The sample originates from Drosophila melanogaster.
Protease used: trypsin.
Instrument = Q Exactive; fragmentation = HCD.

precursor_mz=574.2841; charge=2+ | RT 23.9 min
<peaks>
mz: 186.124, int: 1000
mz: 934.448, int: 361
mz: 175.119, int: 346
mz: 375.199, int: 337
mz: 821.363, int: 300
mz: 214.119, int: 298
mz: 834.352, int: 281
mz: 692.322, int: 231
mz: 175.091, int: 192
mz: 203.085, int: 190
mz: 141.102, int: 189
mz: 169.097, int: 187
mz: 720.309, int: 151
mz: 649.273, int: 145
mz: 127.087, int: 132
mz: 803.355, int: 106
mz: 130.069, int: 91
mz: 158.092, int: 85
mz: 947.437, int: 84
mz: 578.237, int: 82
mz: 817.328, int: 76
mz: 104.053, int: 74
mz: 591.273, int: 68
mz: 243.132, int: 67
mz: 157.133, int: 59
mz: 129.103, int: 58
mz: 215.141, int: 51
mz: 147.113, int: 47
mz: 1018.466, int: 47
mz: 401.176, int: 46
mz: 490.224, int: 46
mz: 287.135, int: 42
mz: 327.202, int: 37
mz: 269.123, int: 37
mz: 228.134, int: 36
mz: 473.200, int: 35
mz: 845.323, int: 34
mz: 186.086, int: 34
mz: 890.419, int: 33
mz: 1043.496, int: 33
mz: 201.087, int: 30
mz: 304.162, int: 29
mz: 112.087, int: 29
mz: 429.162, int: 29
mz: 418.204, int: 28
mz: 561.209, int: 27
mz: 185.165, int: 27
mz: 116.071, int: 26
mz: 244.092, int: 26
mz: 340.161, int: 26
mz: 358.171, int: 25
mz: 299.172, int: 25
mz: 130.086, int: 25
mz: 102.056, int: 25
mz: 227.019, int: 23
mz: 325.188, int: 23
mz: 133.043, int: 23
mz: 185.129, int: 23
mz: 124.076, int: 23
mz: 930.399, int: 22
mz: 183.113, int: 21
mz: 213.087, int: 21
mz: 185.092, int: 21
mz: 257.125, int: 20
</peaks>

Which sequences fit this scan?
NVIETTDAER (confidence 99%)

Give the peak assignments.
imm. E: 102.056
imm. R-NH3: 112.087
y1-NH3: 158.092
y1: 175.119
a2: 186.124
int. AE: 201.087
b2: 214.119
int. IE-CO: 215.141
int. IE: 243.132
y2-NH3: 287.135
y2: 304.162
b3: 327.202
y3-NH3: 358.171
y3: 375.199
y4-NH3: 473.200
y4: 490.224
y5: 591.273
y6: 692.322
y7-H2O: 803.355
y7: 821.363
y8: 934.448

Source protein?
Phosphoacetylglucosamine mutase (nst, Q9VTZ4), residues 462 to 471.

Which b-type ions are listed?
b2 and b3.

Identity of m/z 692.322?
It is y6 at m/z 692.322: the last 6 residues (TTDAER), charge 1+.